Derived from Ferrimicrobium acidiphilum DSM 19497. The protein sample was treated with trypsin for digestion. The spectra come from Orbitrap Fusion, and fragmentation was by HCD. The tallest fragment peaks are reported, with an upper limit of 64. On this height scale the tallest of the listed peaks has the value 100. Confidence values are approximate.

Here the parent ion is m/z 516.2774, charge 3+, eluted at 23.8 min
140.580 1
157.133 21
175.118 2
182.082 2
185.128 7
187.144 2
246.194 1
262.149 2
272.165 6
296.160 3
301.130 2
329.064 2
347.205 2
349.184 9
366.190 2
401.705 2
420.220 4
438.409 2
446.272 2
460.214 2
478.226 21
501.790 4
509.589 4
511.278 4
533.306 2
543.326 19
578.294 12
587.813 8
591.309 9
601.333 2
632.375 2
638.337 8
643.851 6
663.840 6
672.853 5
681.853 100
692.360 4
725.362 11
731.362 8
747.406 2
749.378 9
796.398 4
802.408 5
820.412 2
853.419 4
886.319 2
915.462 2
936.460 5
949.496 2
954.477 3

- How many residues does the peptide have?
  A total of 15 residues.

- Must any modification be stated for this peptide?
  None.

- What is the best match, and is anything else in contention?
  AISTGDRVDVIGTSR (very high, 99%)

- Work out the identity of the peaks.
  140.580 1 n/a
157.133 21 a2
175.118 2 y1
182.082 2 n/a
185.128 7 b2
187.144 2 n/a
246.194 1 n/a
262.149 2 y2
272.165 6 b3
296.160 3 n/a
301.130 2 n/a
329.064 2 n/a
347.205 2 n/a
349.184 9 n/a
366.190 2 n/a
401.705 2 n/a
420.220 4 y4
438.409 2 n/a
446.272 2 n/a
460.214 2 n/a
478.226 21 n/a
501.790 4 y9^2
509.589 4 n/a
511.278 4 n/a
533.306 2 y5
543.326 19 n/a
578.294 12 n/a
587.813 8 y11^2
591.309 9 n/a
601.333 2 n/a
632.375 2 y6
638.337 8 y12^2
643.851 6 n/a
663.840 6 n/a
672.853 5 y13-H2O^2
681.853 100 y13^2
692.360 4 n/a
725.362 11 n/a
731.362 8 n/a
747.406 2 y7
749.378 9 n/a
796.398 4 n/a
802.408 5 n/a
820.412 2 n/a
853.419 4 n/a
886.319 2 n/a
915.462 2 b9
936.460 5 n/a
949.496 2 n/a
954.477 3 n/a

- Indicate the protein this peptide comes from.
  Large ribosomal subunit protein uL3 (rplC, A0A0D8FYR0), residues 102 to 116.

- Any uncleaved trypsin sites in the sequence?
  The chain stayed uncut after R7, which makes 1.